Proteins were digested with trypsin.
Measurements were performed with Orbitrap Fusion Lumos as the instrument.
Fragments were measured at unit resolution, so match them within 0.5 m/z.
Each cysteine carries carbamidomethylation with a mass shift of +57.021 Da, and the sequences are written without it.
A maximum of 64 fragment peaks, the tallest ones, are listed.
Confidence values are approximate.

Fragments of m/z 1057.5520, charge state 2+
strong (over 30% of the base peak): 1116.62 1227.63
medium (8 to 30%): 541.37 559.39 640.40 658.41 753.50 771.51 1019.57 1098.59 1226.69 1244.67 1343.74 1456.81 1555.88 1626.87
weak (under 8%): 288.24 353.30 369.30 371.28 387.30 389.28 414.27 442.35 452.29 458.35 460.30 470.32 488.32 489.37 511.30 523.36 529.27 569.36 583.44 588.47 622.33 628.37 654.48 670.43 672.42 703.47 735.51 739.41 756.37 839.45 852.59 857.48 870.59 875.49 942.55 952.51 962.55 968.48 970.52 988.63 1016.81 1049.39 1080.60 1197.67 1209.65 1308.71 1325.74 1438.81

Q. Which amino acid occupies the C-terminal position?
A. Lysine, written K.

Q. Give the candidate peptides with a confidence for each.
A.
* TADTVAVLVQPGSGDDVQTLK, near certain, 99%

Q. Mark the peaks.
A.
m/z 489.37: y4
m/z 588.47: y5
m/z 703.47: y6
m/z 875.49: y8
m/z 962.55: y9
m/z 1019.57: y10
m/z 1116.62: y11
m/z 1244.67: y12
m/z 1343.74: y13
m/z 672.42: y13^2
m/z 1456.81: y14
m/z 1555.88: y15
m/z 1626.87: y16
m/z 288.24: b3
m/z 389.28: b4
m/z 488.32: b5
m/z 559.39: b6
m/z 658.41: b7
m/z 771.51: b8
m/z 870.59: b9
m/z 857.48: y8-18
m/z 1098.59: y11-18
m/z 1226.69: y12-18
m/z 1227.63: y12-17
m/z 1325.74: y13-18
m/z 1438.81: y14-18
m/z 371.28: b4-18
m/z 470.32: b5-18
m/z 541.37: b6-18
m/z 640.40: b7-18
m/z 753.50: b8-18
m/z 852.59: b9-18
m/z 460.30: a5

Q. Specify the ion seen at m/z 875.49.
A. What appears at m/z 875.49 is y8, namely the last 8 residues (GDDVQTLK), charge 1+.